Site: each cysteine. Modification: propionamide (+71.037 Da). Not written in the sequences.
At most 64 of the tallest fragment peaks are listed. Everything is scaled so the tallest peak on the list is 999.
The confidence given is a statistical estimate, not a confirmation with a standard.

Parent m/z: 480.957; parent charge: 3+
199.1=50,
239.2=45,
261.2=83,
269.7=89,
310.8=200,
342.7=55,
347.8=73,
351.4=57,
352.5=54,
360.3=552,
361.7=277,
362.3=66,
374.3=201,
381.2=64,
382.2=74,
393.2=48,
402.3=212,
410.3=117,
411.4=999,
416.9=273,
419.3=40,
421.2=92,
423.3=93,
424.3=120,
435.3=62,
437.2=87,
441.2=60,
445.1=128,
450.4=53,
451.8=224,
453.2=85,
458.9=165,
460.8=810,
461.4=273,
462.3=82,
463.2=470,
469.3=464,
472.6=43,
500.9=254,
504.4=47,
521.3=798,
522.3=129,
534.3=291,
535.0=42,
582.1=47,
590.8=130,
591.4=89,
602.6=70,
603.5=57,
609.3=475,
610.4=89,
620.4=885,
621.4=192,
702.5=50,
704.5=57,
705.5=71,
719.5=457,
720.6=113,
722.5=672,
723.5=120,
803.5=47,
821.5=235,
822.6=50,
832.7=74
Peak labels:
y2+ 261.2
y3+ 374.3
y4+ 521.3
y5+ 620.4
y5++ 310.8
y6+ 719.5
y6++ 360.3
y7++ 416.9
y9++ 500.9
b4+ 441.2
b6+ 609.3
b7+ 722.5
b7++ 361.7
b8+ 821.5
b8++ 411.4
b9++ 460.8
b10++ 534.3
b11++ 590.8
b4-H2O+ 423.3
b4-NH3+ 424.3
b7-NH3+ 705.5
b8-H2O+ 803.5
b8-H2O++ 402.3
y4+ isotope 522.3
b6+ isotope 610.4
y5+ isotope 621.4
y6+ isotope 720.6
b7+ isotope 723.5
b8+ isotope 822.6
Peptide call: QVNVPAIVVFLNK (near certain, 99%)
Modified residues: none
Calculated monoisotopic mass: 1439.8500 Da
Neutral mass: 1439.849 Da
Stretches of unproven order: Q1-V4, P5-A6, N12-K13

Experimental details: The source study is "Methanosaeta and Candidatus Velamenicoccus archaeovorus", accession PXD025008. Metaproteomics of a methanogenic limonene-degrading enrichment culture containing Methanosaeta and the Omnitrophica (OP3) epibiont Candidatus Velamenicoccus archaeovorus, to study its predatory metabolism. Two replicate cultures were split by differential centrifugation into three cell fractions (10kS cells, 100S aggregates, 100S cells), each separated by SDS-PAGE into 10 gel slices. Recorded for this sample: run type: fraction series; organism: Methanosaeta and Candidatus Velamenicoccus archaeovorus (enrichment culture); material: cells; medium: methanogenic medium with limonene as carbon source; fraction: gel slice 02. The sample was digested using trypsin. Instrument: LTQ Orbitrap Velos, CID. Fragment tolerance: 0.5 m/z.